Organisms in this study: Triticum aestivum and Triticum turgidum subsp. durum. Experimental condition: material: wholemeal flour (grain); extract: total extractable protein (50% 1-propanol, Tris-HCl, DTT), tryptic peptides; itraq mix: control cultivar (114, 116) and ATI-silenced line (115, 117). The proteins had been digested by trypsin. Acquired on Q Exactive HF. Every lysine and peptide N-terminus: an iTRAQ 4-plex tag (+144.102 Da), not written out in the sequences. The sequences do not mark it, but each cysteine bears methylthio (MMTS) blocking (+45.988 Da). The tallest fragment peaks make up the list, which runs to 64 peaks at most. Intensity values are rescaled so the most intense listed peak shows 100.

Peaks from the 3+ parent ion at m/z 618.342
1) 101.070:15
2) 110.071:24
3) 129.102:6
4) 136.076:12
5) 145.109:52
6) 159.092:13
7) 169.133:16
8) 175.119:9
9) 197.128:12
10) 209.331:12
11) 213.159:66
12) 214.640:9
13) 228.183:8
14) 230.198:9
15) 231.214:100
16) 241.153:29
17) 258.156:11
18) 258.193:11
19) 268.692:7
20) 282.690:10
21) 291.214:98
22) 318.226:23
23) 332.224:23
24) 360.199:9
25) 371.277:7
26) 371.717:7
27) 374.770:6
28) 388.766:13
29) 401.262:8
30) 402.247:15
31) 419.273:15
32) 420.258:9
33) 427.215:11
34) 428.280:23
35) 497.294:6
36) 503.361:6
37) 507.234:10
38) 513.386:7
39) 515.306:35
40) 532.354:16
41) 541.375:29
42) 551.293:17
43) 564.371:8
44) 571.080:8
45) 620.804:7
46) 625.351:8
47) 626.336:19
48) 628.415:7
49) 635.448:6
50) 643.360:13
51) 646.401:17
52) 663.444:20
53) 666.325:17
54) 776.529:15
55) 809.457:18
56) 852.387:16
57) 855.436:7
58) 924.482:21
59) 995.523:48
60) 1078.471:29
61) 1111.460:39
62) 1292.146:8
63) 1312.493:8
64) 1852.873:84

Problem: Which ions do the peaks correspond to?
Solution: y_1 291.214 | y_2 420.258 | y_3 551.293 | y_4 666.325 | b_2 564.371 | b_2^2 282.690 | b_3 663.444 | b_3^2 332.224 | b_4 776.529 | b_4^2 388.766 | y_2-18 402.247 | b_5-18^2 428.280 | b_9-17^2 643.360 | a_3 635.448 | tag ion 145.109

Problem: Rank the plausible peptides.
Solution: KFVLPENADMEK, very strong

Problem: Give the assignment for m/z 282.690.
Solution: That peak, m/z 282.690, is b_2^2: the first 2 residues (KF), charge 2+.